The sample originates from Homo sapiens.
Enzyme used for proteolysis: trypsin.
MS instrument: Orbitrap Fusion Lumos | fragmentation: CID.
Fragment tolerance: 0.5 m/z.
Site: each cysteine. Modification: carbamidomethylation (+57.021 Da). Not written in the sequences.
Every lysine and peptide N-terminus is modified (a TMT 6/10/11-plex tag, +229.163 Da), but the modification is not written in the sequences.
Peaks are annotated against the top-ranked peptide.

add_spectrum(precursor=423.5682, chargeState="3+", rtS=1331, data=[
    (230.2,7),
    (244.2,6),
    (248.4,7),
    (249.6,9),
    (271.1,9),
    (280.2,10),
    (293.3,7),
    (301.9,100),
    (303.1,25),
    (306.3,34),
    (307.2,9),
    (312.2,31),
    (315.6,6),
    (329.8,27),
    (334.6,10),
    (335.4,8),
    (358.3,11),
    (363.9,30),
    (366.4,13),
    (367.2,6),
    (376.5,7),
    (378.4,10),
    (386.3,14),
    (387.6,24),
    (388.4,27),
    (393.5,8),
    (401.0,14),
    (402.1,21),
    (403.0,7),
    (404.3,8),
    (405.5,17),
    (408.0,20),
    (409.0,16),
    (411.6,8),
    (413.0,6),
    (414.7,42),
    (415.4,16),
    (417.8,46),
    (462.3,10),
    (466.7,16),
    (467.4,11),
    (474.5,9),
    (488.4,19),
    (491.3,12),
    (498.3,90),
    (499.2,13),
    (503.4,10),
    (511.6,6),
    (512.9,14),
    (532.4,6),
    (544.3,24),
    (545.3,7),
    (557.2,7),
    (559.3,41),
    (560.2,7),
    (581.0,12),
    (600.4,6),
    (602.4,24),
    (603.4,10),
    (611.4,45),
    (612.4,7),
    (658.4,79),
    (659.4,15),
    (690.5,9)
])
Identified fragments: y_4++ at 249.6; y_5++ at 306.3; y_2 at 312.2; b_4++ at 329.8; b_1 at 358.3; b_5++ at 386.3; p-H2O+++ at 417.8; y_4 at 498.3; y_4 iso1 at 499.2; b_3 at 559.3; b_3 iso1 at 560.2; y_5 at 611.4; y_5 iso1 at 612.4; b_4 at 658.4; b_4 iso1 at 659.4
Proposed peptide: QSNVIADHR
Est. probability: 0.99
Modifications: only the fixed ones
Formula: C50[13C]4H90N17[15N]O17
Mass error: -0.6 ppm
Cleavages seen: 5 of 8
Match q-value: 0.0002
Measured neutral mass: 1267.683 Da